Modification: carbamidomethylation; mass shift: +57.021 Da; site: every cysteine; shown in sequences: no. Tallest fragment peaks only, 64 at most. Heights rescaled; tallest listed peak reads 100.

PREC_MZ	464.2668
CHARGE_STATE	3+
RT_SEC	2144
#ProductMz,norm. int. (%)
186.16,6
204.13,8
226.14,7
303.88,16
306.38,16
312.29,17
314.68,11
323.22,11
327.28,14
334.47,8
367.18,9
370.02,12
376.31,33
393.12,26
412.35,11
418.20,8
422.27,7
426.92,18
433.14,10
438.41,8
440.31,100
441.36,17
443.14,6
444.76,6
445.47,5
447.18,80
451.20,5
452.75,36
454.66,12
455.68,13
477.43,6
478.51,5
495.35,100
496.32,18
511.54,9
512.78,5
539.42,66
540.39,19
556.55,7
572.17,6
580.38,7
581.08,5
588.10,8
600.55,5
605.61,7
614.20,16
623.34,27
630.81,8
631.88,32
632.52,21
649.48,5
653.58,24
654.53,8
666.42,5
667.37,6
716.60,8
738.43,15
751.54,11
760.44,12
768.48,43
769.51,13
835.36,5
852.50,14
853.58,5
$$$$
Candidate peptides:
1) RVAIVNDKGAYGK (prob. 70%)
2) RIAVVNDKGAYGK (prob. 25%)
The evidence is split between these peptides.
Observed mass: 1389.779 Da
Peak assignments, taking the likeliest candidate:
- y2-H2O, 186.16
- y2, 204.13
- y6++, 312.29
- b3 or b6++, 327.28
- y3, 367.18
- y7++, 370.02
- a4 or y12+++, 412.35
- b4-H2O, 422.27
- y8++, 426.92
- y4, 438.41
- b4, 440.31
- b4 isotope, 441.36
- y5, 495.35
- y5 isotope, 496.32
- b5, 539.42
- b5 isotope, 540.39
- y6, 623.34
- b6, 653.58
- b6 isotope, 654.53
- y7, 738.43
- b7, 768.48
- b7 isotope, 769.51
- y8, 852.50
- y8 isotope, 853.58

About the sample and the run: The peptides result from digestion with trypsin. Acquisition details: instrument LTQ Orbitrap, fragmentation CID. The fragment scans are low resolution (about ±0.5 m/z).